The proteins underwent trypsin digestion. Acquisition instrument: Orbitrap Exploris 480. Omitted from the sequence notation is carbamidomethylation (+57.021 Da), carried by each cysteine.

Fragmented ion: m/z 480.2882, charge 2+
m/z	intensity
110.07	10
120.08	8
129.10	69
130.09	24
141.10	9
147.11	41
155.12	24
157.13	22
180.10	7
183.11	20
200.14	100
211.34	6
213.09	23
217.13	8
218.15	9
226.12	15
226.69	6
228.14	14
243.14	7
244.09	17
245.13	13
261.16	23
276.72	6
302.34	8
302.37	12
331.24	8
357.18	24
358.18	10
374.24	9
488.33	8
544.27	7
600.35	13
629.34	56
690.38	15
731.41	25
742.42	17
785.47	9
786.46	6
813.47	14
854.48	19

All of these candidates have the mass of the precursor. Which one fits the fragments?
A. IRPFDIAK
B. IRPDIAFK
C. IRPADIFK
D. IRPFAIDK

A, that is, IRPFDIAK.

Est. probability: 95%
Ions assigned: 120.08 -> imm. F; 129.10 -> y1-H2O; 130.09 -> y1-NH3; 147.11 -> y1; 200.14 -> y2-H2O; 218.15 -> y2; 331.24 -> y3; 629.34 -> b5; 690.38 -> y6; 742.42 -> b6; 785.47 -> a7; 813.47 -> b7